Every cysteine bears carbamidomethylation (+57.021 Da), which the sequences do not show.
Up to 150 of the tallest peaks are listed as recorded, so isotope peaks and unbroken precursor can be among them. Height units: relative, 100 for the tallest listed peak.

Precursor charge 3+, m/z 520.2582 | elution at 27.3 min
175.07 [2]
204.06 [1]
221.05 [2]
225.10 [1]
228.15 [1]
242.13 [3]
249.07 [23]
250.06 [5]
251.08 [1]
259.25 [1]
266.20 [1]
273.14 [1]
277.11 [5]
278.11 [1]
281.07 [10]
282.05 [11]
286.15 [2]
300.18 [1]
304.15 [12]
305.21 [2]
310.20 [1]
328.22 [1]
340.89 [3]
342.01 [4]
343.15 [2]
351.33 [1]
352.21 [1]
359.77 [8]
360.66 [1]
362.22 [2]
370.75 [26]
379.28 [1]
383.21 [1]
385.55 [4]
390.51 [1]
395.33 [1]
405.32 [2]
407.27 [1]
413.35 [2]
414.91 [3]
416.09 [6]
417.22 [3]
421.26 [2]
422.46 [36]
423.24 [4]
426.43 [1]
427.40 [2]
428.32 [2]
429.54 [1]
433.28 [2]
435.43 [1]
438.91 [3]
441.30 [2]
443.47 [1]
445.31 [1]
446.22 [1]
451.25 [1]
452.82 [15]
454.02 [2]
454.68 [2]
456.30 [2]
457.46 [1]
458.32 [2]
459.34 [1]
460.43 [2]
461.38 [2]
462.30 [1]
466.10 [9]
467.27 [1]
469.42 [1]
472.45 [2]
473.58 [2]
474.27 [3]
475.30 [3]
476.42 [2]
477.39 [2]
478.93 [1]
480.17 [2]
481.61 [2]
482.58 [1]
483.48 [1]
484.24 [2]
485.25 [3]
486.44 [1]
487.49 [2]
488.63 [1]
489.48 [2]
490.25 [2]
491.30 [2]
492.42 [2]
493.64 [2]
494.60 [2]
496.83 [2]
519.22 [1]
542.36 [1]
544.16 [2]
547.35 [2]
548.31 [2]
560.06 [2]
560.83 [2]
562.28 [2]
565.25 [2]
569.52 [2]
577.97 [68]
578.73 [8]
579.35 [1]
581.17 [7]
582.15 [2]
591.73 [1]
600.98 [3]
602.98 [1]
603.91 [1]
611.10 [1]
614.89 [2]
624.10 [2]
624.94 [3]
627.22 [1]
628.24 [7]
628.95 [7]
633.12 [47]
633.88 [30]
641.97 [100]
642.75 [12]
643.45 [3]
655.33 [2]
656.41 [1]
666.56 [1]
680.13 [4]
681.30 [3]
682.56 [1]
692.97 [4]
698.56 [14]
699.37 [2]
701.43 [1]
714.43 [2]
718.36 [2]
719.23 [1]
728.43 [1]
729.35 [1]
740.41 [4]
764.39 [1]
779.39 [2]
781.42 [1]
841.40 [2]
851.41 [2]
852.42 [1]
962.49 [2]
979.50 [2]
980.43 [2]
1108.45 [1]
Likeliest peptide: YIQHLADREEER [50%] / YLQHLADREEER [50%]
Leucine and isoleucine cannot be told apart here.
Ion assignments (best match): y1 175.07, a2 249.07, b2 277.11, y4²⁺ 282.05, y2 304.15, y5²⁺ 359.77, y10-H2O³⁺ 422.46, y3 433.28, y7²⁺ 452.82, y11³⁺ 466.10, y4 562.28, y9²⁺ 577.97, y10²⁺ 641.97, b11²⁺ 692.97, y11²⁺ 698.56, y5 718.36, y5+i 719.23

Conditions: organism=Trypanosoma cruzi Dm28c. Experimental condition: strain: Dm28c; genotype: wild type. Digested with trypsin. Run on LTQ Orbitrap XL ETD. MS2 resolution: low (0.5 m/z tolerance).